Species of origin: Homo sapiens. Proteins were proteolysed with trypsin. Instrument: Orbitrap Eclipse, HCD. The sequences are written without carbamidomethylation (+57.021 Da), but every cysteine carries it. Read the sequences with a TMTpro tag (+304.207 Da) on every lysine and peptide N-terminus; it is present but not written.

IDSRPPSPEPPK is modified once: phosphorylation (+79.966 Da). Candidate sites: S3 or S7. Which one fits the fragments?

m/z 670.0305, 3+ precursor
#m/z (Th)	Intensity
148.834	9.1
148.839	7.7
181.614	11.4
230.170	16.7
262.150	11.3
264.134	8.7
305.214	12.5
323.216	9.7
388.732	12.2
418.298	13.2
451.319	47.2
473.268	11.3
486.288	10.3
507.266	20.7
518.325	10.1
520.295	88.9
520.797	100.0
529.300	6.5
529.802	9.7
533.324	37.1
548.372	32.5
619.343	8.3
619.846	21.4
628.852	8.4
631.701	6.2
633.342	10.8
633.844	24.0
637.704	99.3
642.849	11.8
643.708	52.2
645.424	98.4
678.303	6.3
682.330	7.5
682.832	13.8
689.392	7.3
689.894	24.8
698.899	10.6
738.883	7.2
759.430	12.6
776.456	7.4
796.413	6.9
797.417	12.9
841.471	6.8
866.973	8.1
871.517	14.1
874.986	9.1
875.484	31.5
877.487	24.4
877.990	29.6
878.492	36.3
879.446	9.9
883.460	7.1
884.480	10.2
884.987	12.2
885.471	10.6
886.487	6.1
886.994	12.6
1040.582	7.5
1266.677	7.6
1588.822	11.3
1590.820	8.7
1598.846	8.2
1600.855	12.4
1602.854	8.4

Agreement with b4++ at 388.732 and b4 at 776.456 is found for S7 but not for S3. The modification is placed on S7, which gives IDSRPPS[+79.9663]PEPPK.

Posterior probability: 0.99
Peak assignments:
451.319,y1
548.372,y2
645.424,y3
323.216,y3++
871.517,y5
418.298,b1
533.324,b2
776.456,b4
388.732,b4++
682.330,b9++
689.392,y10-H3PO4++
759.430,b4-NH3
520.295,b7-H3PO4++
633.342,b9-H3PO4++
305.214,intact tag
520.797,b7-H3PO4++ M+1